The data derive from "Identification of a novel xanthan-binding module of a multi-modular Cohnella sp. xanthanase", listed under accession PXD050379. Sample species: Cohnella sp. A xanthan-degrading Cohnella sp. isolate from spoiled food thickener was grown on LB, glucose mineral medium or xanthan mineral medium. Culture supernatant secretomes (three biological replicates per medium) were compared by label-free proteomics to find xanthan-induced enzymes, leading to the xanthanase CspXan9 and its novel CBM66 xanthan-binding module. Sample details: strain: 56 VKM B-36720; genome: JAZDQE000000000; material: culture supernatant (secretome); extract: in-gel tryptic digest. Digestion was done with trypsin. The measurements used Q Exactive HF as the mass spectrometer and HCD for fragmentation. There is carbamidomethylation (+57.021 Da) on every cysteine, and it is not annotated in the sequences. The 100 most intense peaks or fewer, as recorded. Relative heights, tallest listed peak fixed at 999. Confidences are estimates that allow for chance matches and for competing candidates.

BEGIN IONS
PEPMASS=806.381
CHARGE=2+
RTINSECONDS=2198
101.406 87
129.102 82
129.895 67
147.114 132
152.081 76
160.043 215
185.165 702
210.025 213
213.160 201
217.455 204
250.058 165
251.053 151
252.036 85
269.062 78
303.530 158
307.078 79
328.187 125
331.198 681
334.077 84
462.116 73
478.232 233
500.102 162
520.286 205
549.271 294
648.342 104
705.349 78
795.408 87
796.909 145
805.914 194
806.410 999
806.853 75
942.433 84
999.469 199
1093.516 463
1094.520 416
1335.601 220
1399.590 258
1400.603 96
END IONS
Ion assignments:
y1 +K 147.114
y3 +PS 331.198
y4 +M[Oxidation] 478.232
y5 +A 549.271
y6 +V 648.342
y7 +F 795.408
y8 +M[Oxidation] 942.433
y9 +G 999.469
y13 1399.590
b2 +VI 213.160
b3 +D 328.187
y1-18 129.102
y13-64 1335.601
a2 185.165
y13 isotope 1400.603
Peptide: VIDGNNGM[Oxidation]FVAM[Oxidation]PSK
Confidence: confident, 99%
Modified residues: oxidation on M8 and oxidation on M12
Backbone bonds with an ion: 10 of 14
Observed mass: 1610.747 Da
Stretches of unproven order: V1-I2, G4-N6, P13-S14